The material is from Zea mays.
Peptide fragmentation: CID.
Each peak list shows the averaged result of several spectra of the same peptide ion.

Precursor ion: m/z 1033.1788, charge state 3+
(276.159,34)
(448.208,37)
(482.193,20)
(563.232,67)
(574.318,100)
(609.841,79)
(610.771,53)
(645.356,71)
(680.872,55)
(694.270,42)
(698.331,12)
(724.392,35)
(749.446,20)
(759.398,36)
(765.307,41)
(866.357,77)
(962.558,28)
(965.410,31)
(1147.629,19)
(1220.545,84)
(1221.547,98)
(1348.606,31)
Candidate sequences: {"PLINPLTAAANAAAASSSGAGAPSAVTAMN(+0.98)GDTR": 0.90}
Mods: deamidation on N30 | Calculated monoisotopic mass: 3096.5146 Da | Intensity explained: 62% | Backbone bonds with an ion: 12 of 33
Ion assignments: y_2 at 276.159 | y_4 at 448.208 | y_5 at 563.232 | y_12++ at 610.771 | y_6 at 694.270 | b_7 at 749.446 | y_7 at 765.307 | y_8 at 866.357 | b_10 at 962.558 | y_9 at 965.410 | b_12 at 1147.629 | y_12 at 1220.545 | y_12 iso1 at 1221.547 | y_14 at 1348.606